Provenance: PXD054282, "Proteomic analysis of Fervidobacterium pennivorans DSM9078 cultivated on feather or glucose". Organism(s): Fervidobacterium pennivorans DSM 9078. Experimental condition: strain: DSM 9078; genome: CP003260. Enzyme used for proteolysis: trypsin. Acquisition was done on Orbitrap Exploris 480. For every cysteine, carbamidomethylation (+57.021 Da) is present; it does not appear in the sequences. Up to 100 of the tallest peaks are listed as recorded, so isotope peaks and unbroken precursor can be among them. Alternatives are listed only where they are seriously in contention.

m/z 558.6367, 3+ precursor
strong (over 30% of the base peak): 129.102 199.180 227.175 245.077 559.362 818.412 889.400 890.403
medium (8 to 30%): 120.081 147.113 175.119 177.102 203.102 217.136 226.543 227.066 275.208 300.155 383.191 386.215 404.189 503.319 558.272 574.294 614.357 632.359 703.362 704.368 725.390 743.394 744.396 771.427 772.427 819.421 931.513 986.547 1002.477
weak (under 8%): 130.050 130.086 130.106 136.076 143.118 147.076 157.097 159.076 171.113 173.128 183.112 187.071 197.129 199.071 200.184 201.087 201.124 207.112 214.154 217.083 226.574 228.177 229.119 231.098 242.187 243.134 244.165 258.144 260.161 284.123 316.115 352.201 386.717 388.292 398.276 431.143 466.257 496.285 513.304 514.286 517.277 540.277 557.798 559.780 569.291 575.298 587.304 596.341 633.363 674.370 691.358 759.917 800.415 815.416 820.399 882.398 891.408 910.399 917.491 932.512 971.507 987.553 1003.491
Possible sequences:
#1 GVKLDTELDAEDLKK	99%
PTMs: none
Elemental formula: C72H124N18O27
Error: -0.0 ppm
Intensity explained: 25%
Cleavages seen: 11 of 14
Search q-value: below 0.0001
Organism: Fervidobacterium pennivorans
Residues whose order the peaks leave open: G1-V2, K3-L4, L8-D9
Matched peaks:
129.102	a2
130.086	y1-NH3
130.106	a2 M+1
147.113	y1
157.097	b2
275.208	y2
300.155	int. LDA
316.115	int. DAE
352.201	y6^2
388.292	y3
398.276	b4
431.143	int. DAED
466.257	y8^2
503.319	y4
513.304	b5
596.341	b6-H2O
614.357	b6
632.359	y5
633.363	y5 M+1
725.390	b7-H2O
743.394	b7
744.396	b7 M+1
800.415	y7-H2O
931.513	y8
932.512	y8 M+1
971.507	b9